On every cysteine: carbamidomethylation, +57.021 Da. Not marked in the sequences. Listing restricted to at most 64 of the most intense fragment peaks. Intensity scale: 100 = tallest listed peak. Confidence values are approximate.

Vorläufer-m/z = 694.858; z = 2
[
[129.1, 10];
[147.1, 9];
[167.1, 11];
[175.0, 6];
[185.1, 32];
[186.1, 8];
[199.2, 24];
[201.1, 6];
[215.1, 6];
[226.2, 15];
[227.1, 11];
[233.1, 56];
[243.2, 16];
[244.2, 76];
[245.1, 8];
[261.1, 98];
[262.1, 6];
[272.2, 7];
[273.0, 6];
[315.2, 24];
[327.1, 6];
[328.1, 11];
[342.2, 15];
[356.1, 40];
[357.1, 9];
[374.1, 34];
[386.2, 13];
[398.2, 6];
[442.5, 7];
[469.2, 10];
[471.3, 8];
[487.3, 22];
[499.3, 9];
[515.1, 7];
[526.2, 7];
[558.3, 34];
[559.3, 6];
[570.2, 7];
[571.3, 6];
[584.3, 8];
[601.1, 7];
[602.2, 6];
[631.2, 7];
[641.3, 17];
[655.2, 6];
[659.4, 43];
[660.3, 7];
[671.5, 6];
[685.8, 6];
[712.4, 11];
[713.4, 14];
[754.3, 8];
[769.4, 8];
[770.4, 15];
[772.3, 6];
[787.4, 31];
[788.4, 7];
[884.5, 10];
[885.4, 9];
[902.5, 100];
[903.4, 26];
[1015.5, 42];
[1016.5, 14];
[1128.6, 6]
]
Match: EMLLDQTATAAPK [99%]
PTMs: none
Molecular formula: C59H101N15O21S
Monoisotopic mass: 1387.7017 Da
Bond coverage: 10 of 12
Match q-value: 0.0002
Protein: DNA-directed RNA polymerase subunit beta (rpoB, A0ABU5LLR7)
Residues: 995-1007
Neutral mass: 1387.701 Da
Residues the ladder does not order: E1-M2, A8-T9
Ion assignments:
| m/z | ion |
|---|---|
| 129.1 | y1-H2O |
| 147.1 | y1 |
| 226.2 | y2-H2O |
| 233.1 | a2 |
| 243.2 | b2-H2O |
| 244.2 | y2 |
| 261.1 | b2 |
| 315.2 | y3 |
| 356.1 | b3-H2O |
| 357.1 | b3-H2O+i |
| 374.1 | b3 |
| 386.2 | y4 |
| 469.2 | b4-H2O or y5-H2O |
| 487.3 | y5 or b4 |
| 499.3 | y10-H2O^2 |
| 558.3 | y6 |
| 559.3 | y6+i |
| 584.3 | b5-H2O |
| 641.3 | y7-H2O |
| 659.4 | y7 |
| 660.3 | y7+i |
| 685.8 | p-H2O^2 |
| 712.4 | b6-H2O |
| 713.4 | b6-NH3 |
| 769.4 | y8-H2O |
| 770.4 | y8-NH3 |
| 787.4 | y8 |
| 788.4 | y8+i |
| 884.5 | y9-H2O or b8-H2O |
| 902.5 | y9 |
| 903.4 | y9+i |
| 1015.5 | y10 |
| 1016.5 | y10+i |

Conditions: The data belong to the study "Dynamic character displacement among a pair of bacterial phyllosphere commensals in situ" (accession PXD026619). Species listed for the study: Rhizobium sp. Leaf68 and Sphingomonas sp. Leaf257. The digesting enzyme was trypsin. Note that the data were acquired on Orbitrap Fusion with HCD fragmentation. Low-resolution MS/MS; allow 0.5 m/z on fragment masses.